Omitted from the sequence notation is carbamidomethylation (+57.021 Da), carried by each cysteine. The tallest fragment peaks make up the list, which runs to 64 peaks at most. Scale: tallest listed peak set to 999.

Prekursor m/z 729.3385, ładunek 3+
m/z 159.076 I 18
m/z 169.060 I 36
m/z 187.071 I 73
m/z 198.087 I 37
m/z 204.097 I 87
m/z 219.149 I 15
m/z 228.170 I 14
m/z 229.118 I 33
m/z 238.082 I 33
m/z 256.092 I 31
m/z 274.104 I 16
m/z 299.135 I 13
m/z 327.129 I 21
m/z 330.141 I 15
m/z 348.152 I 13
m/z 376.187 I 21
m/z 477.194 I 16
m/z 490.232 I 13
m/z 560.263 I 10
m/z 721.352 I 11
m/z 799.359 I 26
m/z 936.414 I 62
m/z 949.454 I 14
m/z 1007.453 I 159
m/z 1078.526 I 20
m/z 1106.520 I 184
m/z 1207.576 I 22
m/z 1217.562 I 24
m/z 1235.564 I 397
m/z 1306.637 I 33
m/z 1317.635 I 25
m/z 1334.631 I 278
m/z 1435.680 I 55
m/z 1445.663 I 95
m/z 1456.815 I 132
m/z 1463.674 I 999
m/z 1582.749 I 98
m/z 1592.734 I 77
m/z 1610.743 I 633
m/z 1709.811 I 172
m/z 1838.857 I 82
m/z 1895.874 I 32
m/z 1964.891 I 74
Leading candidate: EGERPTEHAVEVEFVEGSAN [confident, 99%]
Modifications: none | Elemental formula: C92H140N26O36 | Calculated monoisotopic mass: 2184.9924 Da | Mass error: +0.6 ppm | Matched intensity: 91% | Bonds covered: 13 of 19 | Protein's organism: Caenorhabditis elegans | Observed mass: 2184.994 Da
What each peak is:
m/z 159.076 I 18 a2
m/z 169.060 I 36 b2-H2O
m/z 187.071 I 73 b2
m/z 198.087 I 37 n/a
m/z 204.097 I 87 y2
m/z 219.149 I 15 n/a
m/z 228.170 I 14 n/a
m/z 229.118 I 33 internal-VE
m/z 238.082 I 33 n/a
m/z 256.092 I 31 n/a
m/z 274.104 I 16 y3-NH3
m/z 299.135 I 13 n/a
m/z 327.129 I 21 n/a
m/z 330.141 I 15 y4-H2O
m/z 348.152 I 13 y4
m/z 376.187 I 21 internal-VEF
m/z 477.194 I 16 y5
m/z 490.232 I 13 n/a
m/z 560.263 I 10 n/a
m/z 721.352 I 11 n/a
m/z 799.359 I 26 b7
m/z 936.414 I 62 b8
m/z 949.454 I 14 n/a
m/z 1007.453 I 159 b9
m/z 1078.526 I 20 a10
m/z 1106.520 I 184 b10
m/z 1207.576 I 22 a11
m/z 1217.562 I 24 b11-H2O
m/z 1235.564 I 397 b11
m/z 1306.637 I 33 a12
m/z 1317.635 I 25 n/a
m/z 1334.631 I 278 b12
m/z 1435.680 I 55 a13
m/z 1445.663 I 95 b13-H2O
m/z 1456.815 I 132 n/a
m/z 1463.674 I 999 b13
m/z 1582.749 I 98 a14
m/z 1592.734 I 77 b14-H2O
m/z 1610.743 I 633 b14
m/z 1709.811 I 172 b15
m/z 1838.857 I 82 b16
m/z 1895.874 I 32 b17
m/z 1964.891 I 74 b18-H2O

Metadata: Sample from Caenorhabditis elegans. Sample details: material: whole worm lysate, RNA bait pulldown; time: gravid adult; medium: NGM plates with E. coli HB101. Cleaved with trypsin. Instrument = Q Exactive. The peak lists were processed by MaxQuant, which moves fragments of known charge to their 1+ m/z.